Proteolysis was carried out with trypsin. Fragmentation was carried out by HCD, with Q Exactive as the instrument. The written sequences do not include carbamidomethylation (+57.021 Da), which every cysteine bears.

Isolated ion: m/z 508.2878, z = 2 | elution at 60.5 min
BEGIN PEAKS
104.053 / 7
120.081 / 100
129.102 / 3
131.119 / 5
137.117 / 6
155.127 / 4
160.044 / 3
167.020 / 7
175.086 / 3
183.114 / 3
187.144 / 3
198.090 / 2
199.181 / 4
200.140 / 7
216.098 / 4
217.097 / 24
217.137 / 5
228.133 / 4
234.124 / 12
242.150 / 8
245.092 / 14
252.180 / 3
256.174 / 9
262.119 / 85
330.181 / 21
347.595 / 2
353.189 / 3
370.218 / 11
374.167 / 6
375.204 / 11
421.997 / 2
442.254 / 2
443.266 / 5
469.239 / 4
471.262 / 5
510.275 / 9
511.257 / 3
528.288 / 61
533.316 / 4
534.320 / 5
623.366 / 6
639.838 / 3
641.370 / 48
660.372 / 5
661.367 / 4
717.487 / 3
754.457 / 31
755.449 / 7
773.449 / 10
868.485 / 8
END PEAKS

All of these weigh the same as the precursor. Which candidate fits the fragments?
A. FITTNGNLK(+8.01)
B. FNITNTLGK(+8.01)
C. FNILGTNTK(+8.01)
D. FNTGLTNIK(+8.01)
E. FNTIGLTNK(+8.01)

FNILGTNTK(+8.01), option C.

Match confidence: 0.99
Identified fragments: y1 (155.127); y2 (256.174); y3 (370.218); y4 (471.262); y5 (528.288); y6 (641.370); y7 (754.457); b2 (262.119); b3 (375.204); y1-H2O (137.117); y3-NH3 (353.189); y5-H2O (510.275); y5-NH3 (511.257); y6-H2O (623.366); b2-NH3 (245.092); a2 (234.124); int(NI-CO) (200.140); int(TN) (216.098); int(NI) (228.133); int(GTNT) (374.167); immonium F (120.081)